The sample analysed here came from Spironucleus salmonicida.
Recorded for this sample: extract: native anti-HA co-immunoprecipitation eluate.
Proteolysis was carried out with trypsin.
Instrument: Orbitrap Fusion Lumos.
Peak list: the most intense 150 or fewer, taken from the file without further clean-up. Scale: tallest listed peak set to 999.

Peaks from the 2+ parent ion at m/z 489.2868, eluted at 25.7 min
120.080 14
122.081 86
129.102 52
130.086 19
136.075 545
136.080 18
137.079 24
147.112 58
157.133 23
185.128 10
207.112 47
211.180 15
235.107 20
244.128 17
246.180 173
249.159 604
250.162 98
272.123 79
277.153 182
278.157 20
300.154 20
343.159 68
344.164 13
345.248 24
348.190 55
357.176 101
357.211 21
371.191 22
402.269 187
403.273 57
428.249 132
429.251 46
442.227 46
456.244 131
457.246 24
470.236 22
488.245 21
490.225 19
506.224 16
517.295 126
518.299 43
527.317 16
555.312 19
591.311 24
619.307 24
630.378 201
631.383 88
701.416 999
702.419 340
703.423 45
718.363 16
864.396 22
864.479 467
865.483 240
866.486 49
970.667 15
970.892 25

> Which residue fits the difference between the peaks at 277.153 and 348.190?
That is a gap of 71.037, so it matches alanine (A) (residue mass 71.037).

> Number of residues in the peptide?
9 amino acid residues.

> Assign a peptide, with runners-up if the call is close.
IYALDGVVK (0.99)

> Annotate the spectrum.
  129.102 y1-H2O
  130.086 y1-NH3
  136.075 immonium Y
  137.079 immonium Y isotope
  147.112 y1
  157.133 int. AL-CO
  185.128 int. AL
  207.112 int. YA-CO
  235.107 int. YA
  246.180 y2
  249.159 a2
  250.162 a2 isotope
  272.123 int. DGV
  277.153 b2
  278.157 b2 isotope
  300.154 int. ALD
  345.248 y3
  348.190 b3
  357.176 int. ALDG
  371.191 int. DGVV
  402.269 y4
  403.273 y4 isotope
  517.295 y5
  518.299 y5 isotope
  630.378 y6
  631.383 y6 isotope
  701.416 y7
  702.419 y7 isotope
  703.423 y7 2nd isotope
  864.479 y8
  865.483 y8 isotope
  866.486 y8 2nd isotope

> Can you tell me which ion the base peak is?
It is y7 at m/z 701.416: the last 7 residues (ALDGVVK), charge 1+.

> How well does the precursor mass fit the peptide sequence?
The theoretical value, m/z 489.2869, yields a relative error of -0.3 ppm.